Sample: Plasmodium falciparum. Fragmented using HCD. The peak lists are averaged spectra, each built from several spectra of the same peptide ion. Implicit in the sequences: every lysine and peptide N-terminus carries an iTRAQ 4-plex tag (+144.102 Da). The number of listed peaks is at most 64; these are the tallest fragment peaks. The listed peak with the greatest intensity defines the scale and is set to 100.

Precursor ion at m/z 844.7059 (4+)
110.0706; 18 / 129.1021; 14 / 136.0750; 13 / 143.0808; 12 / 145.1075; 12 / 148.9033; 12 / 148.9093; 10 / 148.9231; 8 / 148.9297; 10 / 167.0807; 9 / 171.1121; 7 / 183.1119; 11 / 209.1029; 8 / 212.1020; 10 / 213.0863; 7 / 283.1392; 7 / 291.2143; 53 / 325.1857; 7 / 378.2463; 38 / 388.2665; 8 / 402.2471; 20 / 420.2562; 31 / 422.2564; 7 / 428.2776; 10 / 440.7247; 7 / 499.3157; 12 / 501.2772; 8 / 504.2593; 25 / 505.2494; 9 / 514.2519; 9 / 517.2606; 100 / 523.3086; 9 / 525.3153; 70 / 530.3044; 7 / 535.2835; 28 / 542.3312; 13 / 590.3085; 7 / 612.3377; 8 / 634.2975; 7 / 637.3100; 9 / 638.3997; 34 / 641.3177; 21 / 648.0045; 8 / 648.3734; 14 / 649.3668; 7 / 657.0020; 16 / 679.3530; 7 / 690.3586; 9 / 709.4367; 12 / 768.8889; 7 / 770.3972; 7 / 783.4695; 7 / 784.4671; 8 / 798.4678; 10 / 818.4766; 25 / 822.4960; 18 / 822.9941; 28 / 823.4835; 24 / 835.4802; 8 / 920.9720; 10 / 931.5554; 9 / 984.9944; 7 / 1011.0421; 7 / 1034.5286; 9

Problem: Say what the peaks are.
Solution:
291.2143,y1 +K
378.2463,y2 +S
525.3153,y3 +F
638.3997,y4 +I
709.4367,y5 +A
823.4835,y6 +N
504.2593,b3 +LMD
641.3177,b4 +H
514.2519,b8++
920.9720,b14++
984.9944,b15++ +Q
657.0020,b15+++
1034.5286,b16++ +V
770.3972,b18+++ +IQ
440.7247,b7-H2O++
505.2494,b8-H2O++
110.0706,imm. H
145.1075,cleaved tag

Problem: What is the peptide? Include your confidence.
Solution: LMDHVGTEPSIKEDQVIQLMNAIFSK
Estimated confidence: 99%

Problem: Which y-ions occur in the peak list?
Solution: y1, y2, y3, y4, y5 and y6.